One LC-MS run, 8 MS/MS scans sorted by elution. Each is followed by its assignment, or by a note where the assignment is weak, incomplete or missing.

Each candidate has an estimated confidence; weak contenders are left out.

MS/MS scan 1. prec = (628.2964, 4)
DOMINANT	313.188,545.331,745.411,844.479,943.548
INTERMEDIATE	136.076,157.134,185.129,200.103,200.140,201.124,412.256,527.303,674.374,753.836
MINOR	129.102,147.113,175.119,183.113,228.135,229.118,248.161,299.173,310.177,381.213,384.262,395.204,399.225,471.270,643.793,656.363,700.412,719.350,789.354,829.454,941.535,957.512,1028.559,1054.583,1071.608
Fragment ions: {"175.12": "y1 +R", "395.20": "y3 +GY", "643.79": "y10^2", "753.84": "y12^2 +GY", "789.35": "y13^2 +A", "719.35": "b7", "136.08": "imm(Y)"}
Proposed peptide: VPNHAAELTAGYYNLDDRDGYR, 0.90
Elemental formula: C109H160N32O37
Calculated monoisotopic mass: 2509.1622 Da
Explained intensity: 9%
Likely also present: LAQVVAEPSLTK (2+), giving y1 147.11, b2 185.13, y2 248.16, b3 313.19, b4 412.26, y5 545.33, y6 674.37, y7 745.41, y8 844.48, y9 943.55, y10 1071.61

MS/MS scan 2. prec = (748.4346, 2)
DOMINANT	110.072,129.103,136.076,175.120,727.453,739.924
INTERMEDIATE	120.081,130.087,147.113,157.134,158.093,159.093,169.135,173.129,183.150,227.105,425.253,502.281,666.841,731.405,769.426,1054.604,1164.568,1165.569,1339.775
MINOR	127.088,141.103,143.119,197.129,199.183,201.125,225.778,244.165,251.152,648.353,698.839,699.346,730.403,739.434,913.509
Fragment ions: {"175.12": "y1 +R", "727.45": "y7", "913.51": "y9 +AD", "1339.78": "y13", "769.43": "b7", "1054.60": "b10 +VSV", "158.09": "y1-NH3", "425.25": "y4-NH3", "739.43": "prec-H2O^2", "739.92": "prec-NH3^2"}
Proposed peptide: RALLEADVSVPVAR, 0.90
Elemental formula: C65H114N20O20
Calculated monoisotopic mass: 1494.8518 Da
Explained intensity: 34%

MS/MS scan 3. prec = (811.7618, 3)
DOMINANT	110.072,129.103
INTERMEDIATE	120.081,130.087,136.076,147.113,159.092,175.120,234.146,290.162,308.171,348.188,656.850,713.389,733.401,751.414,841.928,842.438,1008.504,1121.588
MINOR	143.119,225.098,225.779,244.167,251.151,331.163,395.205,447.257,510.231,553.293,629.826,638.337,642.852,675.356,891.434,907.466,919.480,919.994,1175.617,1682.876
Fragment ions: {"147.11": "y1 +K", "234.15": "y2 +S", "348.19": "y3 +N", "447.26": "y4 +V", "907.47": "y8", "1008.50": "y9 +T", "1121.59": "y10 +I", "629.83": "y11^2 +H", "1682.88": "y15", "841.93": "y15^2", "308.17": "b3 +GIH", "395.21": "b4 +S", "510.23": "b5 +D", "638.34": "b6 +K", "751.41": "b7 +L", "1175.62": "b11", "656.85": "b12^2 +H", "713.39": "b13^2 +I", "129.10": "y1-H2O", "130.09": "y1-NH3", "331.16": "y3-NH3", "290.16": "b3-H2O", "733.40": "b7-H2O", "919.48": "b17-H2O^2", "919.99": "b17-NH3^2", "143.12": "a2", "225.10": "internal HS", "251.15": "internal IH", "110.07": "imm(H)"}
Proposed peptide: GIHSDKLPPVMHITDLTMVNSK, 0.99
Elemental formula: C106H177N29O32S2
Calculated monoisotopic mass: 2432.2556 Da
Explained intensity: 78%

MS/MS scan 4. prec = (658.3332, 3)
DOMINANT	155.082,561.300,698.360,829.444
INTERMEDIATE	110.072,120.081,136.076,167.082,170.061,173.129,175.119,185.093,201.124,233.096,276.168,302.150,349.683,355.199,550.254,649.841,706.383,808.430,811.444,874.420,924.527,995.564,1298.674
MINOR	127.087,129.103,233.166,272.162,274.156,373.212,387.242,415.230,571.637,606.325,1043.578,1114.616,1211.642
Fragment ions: {"175.12": "y1 +R", "276.17": "y2 +T", "561.30": "y5 +GVE", "698.36": "y6 +H", "349.68": "y6^2", "811.44": "y7 +L", "924.53": "y8 +L", "995.56": "y9 +A", "1211.64": "y11 +SE", "606.33": "y11^2", "1298.67": "y12 +S", "649.84": "y12^2", "706.38": "y13^2 +I", "808.43": "y15^2 +GF", "571.64": "y16^3 +P", "233.10": "a2", "127.09": "internal PG-CO", "155.08": "internal PG", "173.13": "internal IS-CO", "201.12": "internal IS", "302.15": "internal PGF", "110.07": "imm(H)", "120.08": "imm(F)"}
Proposed peptide: EMPGFISSEALLHGVETR, 0.99
Elemental formula: C86H137N23O28S
Calculated monoisotopic mass: 1971.9724 Da
Explained intensity: 65%

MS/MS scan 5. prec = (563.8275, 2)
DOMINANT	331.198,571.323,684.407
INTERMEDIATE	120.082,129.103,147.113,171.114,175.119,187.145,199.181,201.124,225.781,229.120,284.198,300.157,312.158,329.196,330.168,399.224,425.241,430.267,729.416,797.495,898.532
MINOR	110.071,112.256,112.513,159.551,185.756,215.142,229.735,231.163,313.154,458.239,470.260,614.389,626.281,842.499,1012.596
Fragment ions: {"175.12": "y1 +R", "329.20": "y3 +PG", "458.24": "y4 +E", "571.32": "y5 +I", "684.41": "y6 +I", "797.50": "y7 +L", "898.53": "y8 +T", "229.12": "b2 +DL", "330.17": "b3 +T", "312.16": "b3-H2O", "425.24": "b4-H2O", "201.12": "a2", "187.15": "internal LT-CO", "215.14": "internal LT"}
Proposed peptide: DLTLIIEPGR, 0.99
Elemental formula: C50H87N13O16
Calculated monoisotopic mass: 1125.6394 Da
Explained intensity: 45%

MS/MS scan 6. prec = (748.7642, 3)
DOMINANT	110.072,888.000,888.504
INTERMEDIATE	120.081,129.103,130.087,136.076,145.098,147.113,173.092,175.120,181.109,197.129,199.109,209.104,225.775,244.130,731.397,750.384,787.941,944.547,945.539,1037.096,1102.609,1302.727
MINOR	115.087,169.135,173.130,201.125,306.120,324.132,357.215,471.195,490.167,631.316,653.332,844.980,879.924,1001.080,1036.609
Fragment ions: {"175.12": "y1 +R", "731.40": "y13^2", "787.94": "y14^2 +I", "888.00": "y16^2 +SL", "944.55": "y17^2 +I", "1001.08": "y18^2 +L", "1036.61": "y19^2 +A", "173.09": "b2 +TA", "244.13": "b3 +A", "357.22": "b4 +L", "145.10": "a2", "136.08": "imm(Y)", "888.50": "y16^2 iso1"}
Proposed peptide: TAALISLITSYSLANPSRPLR, 0.90
Elemental formula: C100H170N28O30
Calculated monoisotopic mass: 2243.2638 Da
Explained intensity: 43%

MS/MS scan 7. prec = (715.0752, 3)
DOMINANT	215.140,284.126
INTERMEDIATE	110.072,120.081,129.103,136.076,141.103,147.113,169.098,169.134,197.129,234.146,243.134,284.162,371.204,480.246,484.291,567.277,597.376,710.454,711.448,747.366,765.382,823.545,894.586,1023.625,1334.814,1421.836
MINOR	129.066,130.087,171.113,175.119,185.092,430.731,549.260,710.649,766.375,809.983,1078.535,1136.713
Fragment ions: {"147.11": "y1 +K", "234.15": "y2 +S", "371.20": "y3 +H", "484.29": "y4 +L", "597.38": "y5 +L", "710.45": "y6 +I", "823.55": "y7 +L", "894.59": "y8 +A", "1023.63": "y9 +E", "1136.71": "y10 +I", "1334.81": "y12 +PT", "1421.84": "y13 +S", "243.13": "b2 +EI", "129.10": "y1-H2O", "130.09": "y1-NH3", "215.14": "a2", "141.10": "internal PA-CO", "169.10": "internal PA", "169.13": "internal PV-CO", "185.09": "internal SP", "197.13": "internal PV", "284.13": "internal PAD", "284.16": "internal PVS", "480.25": "internal PADPV", "567.28": "internal PADPVS", "110.07": "imm(H)"}
Proposed peptide: EIPADPVSPTIEALILLHSK, 0.99
Elemental formula: C98H163N23O30
Calculated monoisotopic mass: 2142.1936 Da
Explained intensity: 78%

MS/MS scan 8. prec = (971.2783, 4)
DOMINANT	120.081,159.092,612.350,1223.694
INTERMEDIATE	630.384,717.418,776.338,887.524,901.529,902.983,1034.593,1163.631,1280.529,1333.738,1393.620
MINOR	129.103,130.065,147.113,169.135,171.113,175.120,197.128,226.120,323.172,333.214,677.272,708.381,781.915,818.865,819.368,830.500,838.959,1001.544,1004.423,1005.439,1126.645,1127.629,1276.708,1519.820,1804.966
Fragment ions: {"175.12": "y1 +R", "901.53": "y8", "1126.65": "y10 +PQ", "1223.69": "y11 +P", "612.35": "y11^2", "708.38": "b13^2", "781.92": "b14^2 +F", "1804.97": "b16 +LE", "902.98": "b16^2", "169.14": "internal PV-CO", "171.11": "internal AV", "197.13": "internal PV", "226.12": "internal PQ", "323.17": "internal PPQ", "120.08": "imm(F)"}
Proposed peptide: KLFEDNKGEIAAVFLEPVVGNAGFIPPQPAFLNALR, 0.60

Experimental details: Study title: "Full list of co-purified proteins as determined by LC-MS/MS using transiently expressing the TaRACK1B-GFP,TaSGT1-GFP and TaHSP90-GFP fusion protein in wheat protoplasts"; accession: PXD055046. Organism(s): Triticum aestivum. GFP-tagged wheat proteins TaRACK1B, TaSGT1 and TaHSP90 were transiently expressed in wheat protoplasts and immunoprecipitated to identify their co-purifying interacting proteins by LC-MS/MS. Each run holds the pull-down of one bait protein. Recorded for this sample: material: protoplasts; genotype: transient expression of TaSGT1-GFP; treatment: bait TaSGT1-GFP; time: 16 h after transfection; extract: immunoprecipitation eluate. The peptides come from proteins digested with trypsin. Frag. method: HCD.